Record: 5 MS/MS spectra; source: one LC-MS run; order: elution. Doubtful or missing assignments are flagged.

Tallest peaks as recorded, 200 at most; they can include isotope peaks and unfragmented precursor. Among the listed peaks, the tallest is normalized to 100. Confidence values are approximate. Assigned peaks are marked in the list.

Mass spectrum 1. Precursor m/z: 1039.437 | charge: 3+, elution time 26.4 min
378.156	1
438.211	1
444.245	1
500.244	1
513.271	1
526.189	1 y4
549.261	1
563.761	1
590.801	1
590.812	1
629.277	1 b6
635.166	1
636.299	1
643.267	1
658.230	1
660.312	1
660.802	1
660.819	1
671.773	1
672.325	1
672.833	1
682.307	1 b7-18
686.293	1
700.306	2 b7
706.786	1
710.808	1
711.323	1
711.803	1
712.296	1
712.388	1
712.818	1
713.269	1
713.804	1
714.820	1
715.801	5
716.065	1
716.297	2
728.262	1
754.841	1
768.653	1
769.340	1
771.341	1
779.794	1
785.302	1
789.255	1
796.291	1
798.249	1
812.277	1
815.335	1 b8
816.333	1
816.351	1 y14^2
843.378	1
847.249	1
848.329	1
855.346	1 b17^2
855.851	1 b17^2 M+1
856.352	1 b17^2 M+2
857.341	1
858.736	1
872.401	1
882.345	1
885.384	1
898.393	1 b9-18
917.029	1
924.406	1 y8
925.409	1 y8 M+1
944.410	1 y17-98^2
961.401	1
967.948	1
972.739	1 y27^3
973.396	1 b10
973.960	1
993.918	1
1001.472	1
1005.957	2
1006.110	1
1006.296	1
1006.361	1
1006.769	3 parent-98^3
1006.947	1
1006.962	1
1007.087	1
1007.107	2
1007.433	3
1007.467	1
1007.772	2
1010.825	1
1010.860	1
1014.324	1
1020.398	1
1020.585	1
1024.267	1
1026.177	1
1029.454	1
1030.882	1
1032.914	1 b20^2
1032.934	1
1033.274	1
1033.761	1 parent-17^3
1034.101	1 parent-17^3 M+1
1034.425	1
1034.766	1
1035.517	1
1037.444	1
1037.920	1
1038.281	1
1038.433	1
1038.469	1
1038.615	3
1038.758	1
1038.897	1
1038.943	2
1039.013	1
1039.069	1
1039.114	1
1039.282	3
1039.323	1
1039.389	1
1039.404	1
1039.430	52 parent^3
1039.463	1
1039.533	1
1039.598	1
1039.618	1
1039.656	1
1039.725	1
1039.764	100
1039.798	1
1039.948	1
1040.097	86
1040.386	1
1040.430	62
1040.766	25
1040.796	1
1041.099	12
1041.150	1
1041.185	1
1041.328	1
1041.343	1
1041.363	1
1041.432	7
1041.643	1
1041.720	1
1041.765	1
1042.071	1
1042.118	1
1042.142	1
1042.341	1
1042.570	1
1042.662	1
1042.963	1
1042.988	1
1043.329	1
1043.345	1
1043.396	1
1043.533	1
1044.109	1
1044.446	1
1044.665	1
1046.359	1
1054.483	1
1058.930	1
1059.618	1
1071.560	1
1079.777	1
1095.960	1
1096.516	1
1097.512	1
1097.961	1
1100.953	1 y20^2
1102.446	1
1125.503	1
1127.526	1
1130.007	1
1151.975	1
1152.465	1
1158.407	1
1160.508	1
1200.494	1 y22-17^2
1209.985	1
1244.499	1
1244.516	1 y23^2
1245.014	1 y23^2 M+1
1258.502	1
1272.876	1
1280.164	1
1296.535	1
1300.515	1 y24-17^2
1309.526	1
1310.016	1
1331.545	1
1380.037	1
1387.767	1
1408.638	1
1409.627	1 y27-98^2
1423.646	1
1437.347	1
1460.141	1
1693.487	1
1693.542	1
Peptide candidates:
  AEGLEEADTGASGC[Carbamidomethyl]HSHPEEQPTSIS[Phospho]PSR, probability 0.55
  AEGLEEADTGASGC[Carbamidomethyl]HSHPEEQPTSISPS[Phospho]R, probability 0.15
  AEGLEEADTGASGC[Carbamidomethyl]HSHPEEQPTS[Phospho]ISPSR, probability 0.10
  AEGLEEADTGASGC[Carbamidomethyl]HSHPEEQPT[Phospho]SISPSR, probability 0.05

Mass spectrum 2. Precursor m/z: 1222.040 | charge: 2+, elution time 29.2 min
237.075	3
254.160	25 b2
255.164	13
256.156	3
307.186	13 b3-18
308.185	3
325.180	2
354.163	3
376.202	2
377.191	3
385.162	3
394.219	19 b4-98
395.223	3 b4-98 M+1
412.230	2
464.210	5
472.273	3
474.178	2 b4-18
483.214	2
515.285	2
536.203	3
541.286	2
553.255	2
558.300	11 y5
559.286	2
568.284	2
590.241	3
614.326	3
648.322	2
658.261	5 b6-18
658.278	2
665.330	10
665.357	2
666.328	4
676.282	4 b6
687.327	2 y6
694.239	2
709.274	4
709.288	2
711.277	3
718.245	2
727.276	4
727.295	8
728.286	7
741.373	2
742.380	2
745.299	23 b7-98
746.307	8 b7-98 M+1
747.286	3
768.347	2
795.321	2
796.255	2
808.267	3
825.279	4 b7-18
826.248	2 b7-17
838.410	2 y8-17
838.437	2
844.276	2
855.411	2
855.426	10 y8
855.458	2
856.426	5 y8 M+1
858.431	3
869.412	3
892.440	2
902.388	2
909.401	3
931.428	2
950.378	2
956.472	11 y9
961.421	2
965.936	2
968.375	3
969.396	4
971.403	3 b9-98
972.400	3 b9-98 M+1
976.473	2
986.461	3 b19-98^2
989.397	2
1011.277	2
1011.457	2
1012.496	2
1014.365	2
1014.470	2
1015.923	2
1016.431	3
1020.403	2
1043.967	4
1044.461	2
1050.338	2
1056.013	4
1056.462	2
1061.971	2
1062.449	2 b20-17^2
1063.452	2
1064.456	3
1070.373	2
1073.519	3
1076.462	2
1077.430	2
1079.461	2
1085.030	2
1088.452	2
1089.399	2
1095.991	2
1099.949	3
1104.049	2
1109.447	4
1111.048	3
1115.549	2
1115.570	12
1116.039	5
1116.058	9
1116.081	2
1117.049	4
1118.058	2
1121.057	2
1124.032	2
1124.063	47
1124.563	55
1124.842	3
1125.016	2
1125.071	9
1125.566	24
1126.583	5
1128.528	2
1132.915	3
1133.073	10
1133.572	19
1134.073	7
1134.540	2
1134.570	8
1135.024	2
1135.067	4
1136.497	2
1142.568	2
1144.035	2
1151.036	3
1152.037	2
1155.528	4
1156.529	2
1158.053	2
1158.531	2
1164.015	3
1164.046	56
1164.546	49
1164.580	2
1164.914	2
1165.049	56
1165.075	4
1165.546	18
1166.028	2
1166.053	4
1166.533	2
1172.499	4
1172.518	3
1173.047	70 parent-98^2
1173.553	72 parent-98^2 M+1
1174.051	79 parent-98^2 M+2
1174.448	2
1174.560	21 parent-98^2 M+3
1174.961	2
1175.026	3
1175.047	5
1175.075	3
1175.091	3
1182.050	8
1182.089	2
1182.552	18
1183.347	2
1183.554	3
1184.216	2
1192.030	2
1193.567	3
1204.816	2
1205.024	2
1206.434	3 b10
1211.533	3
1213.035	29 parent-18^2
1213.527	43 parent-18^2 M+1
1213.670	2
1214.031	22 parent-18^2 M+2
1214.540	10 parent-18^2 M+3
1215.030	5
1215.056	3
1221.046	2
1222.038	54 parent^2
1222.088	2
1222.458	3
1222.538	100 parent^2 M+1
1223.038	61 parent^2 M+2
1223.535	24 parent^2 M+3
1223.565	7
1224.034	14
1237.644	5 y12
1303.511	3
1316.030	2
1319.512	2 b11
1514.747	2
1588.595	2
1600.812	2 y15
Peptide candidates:
  RPAS[Phospho]PSS[Phospho]PEHLPATPAESPAQR, probability 0.80
  RPAS[Phospho]PS[Phospho]SPEHLPATPAESPAQR, probability 0.10
  RPASPS[Phospho]S[Phospho]PEHLPATPAESPAQR, probability 0.05

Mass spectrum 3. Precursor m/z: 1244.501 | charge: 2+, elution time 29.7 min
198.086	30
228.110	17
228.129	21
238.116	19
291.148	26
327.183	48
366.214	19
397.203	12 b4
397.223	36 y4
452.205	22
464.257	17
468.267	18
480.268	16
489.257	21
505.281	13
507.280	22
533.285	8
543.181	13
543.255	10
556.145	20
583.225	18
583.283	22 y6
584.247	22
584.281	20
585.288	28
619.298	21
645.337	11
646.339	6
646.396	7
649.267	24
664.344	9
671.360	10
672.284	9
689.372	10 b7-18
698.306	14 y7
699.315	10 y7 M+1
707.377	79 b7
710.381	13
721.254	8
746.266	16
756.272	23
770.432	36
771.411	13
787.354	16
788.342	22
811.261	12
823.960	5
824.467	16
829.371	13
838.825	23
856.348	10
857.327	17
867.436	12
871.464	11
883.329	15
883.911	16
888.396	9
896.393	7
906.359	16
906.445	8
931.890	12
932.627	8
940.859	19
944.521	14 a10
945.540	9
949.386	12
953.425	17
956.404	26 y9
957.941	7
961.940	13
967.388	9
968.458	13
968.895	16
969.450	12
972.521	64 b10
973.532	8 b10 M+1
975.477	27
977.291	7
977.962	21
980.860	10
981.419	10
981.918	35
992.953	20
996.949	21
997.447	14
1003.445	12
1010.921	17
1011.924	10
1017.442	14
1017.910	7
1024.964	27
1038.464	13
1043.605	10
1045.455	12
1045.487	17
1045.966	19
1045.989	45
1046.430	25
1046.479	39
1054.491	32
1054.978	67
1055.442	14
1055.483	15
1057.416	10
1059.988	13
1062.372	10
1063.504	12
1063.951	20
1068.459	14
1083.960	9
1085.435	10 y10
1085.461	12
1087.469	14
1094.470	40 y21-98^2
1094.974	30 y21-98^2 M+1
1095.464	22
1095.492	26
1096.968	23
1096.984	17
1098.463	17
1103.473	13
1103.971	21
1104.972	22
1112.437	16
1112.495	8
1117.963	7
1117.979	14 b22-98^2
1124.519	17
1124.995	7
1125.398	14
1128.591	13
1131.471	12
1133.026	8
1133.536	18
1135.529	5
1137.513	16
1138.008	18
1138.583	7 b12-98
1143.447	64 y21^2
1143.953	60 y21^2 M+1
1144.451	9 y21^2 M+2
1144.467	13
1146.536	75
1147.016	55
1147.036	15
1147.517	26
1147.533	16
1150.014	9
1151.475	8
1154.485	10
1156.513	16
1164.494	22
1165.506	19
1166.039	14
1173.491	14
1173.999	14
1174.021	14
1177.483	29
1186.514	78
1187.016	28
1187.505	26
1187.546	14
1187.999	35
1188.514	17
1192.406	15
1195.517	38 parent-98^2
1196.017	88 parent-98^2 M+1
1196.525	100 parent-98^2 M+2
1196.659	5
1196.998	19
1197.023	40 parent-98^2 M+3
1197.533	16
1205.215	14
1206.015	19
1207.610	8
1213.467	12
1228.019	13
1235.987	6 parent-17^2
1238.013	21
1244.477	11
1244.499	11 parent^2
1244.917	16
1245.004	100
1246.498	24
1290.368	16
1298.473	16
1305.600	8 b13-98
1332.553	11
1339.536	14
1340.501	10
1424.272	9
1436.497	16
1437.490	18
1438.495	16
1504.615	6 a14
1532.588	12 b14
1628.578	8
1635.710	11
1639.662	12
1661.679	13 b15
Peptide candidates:
  TTPPPGRPPAPS[Phospho]S[Phospho]EEEDGEAVAH, probability 0.90

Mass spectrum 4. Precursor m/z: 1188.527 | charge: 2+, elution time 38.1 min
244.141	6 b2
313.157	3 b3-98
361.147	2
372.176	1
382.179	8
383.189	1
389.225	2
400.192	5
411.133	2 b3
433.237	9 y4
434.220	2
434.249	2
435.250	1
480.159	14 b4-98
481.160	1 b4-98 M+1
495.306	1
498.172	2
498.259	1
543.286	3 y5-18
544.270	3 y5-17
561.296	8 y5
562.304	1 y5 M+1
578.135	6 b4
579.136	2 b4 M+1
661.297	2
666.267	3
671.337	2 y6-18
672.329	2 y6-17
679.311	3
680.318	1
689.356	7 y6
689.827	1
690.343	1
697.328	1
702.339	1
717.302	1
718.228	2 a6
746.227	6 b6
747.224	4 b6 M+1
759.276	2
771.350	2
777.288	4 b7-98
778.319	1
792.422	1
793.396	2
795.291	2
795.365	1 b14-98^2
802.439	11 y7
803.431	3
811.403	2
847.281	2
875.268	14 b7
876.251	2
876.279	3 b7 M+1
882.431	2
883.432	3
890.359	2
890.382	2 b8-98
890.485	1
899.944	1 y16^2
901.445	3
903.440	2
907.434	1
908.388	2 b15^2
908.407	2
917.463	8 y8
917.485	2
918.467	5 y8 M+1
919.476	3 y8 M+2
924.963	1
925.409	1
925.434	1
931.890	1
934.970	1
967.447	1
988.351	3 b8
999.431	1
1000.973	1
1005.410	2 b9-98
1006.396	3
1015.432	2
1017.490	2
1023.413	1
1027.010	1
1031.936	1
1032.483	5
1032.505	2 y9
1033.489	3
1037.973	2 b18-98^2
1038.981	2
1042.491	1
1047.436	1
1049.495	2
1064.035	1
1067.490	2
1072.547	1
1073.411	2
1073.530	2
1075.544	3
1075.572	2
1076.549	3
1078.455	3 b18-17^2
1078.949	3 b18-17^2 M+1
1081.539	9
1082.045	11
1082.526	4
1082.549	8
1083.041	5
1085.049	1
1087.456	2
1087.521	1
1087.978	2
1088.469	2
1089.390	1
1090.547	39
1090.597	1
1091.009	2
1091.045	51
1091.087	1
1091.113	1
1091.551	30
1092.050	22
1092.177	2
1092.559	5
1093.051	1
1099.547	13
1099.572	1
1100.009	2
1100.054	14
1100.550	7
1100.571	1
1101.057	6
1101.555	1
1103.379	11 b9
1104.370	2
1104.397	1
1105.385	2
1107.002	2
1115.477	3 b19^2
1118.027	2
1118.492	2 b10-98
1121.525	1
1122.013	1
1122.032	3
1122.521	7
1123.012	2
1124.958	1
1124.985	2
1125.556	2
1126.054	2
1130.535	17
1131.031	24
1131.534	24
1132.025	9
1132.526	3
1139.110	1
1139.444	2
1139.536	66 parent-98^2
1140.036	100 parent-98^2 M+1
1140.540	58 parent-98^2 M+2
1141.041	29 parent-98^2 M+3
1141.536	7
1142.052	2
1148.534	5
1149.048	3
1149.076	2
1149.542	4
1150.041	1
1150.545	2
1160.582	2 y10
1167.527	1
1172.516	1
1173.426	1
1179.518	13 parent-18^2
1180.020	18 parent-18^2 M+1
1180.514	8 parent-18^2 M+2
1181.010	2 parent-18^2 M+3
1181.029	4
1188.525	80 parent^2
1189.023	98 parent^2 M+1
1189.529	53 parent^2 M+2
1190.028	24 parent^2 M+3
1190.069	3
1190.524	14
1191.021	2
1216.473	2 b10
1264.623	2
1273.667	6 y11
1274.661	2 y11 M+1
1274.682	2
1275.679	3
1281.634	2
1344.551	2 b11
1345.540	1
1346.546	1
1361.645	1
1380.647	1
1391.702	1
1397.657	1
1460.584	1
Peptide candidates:
  RSS[Phospho]S[Phospho]PAELDLKDDLQQTQGK, probability 0.70
  RS[Phospho]SS[Phospho]PAELDLKDDLQQTQGK, probability 0.25

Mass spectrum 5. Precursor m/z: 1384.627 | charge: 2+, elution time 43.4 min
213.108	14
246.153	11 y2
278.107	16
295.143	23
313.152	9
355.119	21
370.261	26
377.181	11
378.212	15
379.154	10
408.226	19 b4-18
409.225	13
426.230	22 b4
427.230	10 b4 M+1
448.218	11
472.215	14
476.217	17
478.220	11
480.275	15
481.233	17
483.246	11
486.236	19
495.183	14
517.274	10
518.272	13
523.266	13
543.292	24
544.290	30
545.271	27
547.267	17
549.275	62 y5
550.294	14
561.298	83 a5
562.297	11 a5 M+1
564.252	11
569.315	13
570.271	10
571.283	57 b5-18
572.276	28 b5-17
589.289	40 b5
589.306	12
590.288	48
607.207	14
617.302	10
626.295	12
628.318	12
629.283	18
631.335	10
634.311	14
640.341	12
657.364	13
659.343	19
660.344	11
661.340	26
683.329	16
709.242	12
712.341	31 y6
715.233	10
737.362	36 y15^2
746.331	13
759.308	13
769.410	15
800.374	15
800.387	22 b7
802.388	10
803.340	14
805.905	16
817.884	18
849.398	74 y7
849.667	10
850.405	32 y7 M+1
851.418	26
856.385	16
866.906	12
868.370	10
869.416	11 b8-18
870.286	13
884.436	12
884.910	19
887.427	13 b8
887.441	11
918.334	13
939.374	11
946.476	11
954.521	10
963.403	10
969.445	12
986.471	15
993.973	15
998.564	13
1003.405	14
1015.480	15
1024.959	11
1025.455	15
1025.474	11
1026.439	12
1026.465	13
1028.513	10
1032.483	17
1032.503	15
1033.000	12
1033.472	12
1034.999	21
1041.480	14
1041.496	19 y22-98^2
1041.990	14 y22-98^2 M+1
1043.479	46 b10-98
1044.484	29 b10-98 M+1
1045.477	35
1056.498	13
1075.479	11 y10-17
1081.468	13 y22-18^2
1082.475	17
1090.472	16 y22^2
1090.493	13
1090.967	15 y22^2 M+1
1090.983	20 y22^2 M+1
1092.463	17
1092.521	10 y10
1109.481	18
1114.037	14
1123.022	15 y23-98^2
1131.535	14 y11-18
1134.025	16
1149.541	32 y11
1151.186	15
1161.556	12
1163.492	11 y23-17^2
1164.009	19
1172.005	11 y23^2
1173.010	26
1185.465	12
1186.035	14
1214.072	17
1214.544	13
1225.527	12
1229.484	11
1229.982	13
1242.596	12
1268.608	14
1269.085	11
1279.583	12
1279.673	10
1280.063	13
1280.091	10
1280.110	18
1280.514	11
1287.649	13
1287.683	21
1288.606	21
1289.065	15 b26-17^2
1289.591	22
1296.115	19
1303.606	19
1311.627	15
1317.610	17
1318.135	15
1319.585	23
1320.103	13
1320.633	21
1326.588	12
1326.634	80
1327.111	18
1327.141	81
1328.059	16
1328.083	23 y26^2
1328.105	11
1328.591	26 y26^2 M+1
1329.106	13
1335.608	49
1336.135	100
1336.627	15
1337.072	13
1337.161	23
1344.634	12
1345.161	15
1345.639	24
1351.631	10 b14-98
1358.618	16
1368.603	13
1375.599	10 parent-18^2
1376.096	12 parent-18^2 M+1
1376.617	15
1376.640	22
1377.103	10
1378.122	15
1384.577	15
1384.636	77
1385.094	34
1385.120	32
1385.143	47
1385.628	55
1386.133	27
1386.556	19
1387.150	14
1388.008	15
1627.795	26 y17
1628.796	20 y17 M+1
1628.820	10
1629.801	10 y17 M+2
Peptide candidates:
  LPNTYPNSSS[Phospho]PGPGGLGGSVHYATMAR, probability 0.60
  LPNTYPNSS[Phospho]SPGPGGLGGSVHYATMAR, probability 0.20
  LPNTYPNS[Phospho]SSPGPGGLGGSVHYATMAR, probability 0.10

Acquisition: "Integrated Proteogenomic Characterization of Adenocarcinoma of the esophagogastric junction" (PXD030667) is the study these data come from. The biological material was derived from Homo sapiens. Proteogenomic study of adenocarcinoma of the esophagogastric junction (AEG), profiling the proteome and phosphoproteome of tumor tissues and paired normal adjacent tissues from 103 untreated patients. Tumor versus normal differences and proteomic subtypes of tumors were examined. Digested with trypsin. What were the spectra measured on? autoflex.